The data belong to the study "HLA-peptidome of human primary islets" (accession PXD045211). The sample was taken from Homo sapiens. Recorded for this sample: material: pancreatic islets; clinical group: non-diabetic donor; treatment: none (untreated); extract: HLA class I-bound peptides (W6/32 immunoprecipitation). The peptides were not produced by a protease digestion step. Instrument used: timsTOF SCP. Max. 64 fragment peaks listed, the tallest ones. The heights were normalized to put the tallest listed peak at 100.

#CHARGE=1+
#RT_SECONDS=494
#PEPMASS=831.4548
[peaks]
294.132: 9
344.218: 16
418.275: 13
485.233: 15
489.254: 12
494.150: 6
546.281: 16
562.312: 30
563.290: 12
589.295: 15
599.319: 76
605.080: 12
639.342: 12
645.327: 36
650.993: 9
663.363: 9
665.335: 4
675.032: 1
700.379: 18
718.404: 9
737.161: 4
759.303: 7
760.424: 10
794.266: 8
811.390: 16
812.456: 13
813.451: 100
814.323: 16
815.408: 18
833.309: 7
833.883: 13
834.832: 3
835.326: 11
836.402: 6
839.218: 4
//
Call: APTGSGKTI
Probability correct: 0.75
Alternatives: APTGSGKTL, 0.25
Measured neutral mass: 830.448 Da
Annotation, assuming the first:
418.275	y4
562.312	y6 +GS
663.363	y7 +T
760.424	y8 +P
599.319	b7
700.379	b8 +T
813.451	p-H2O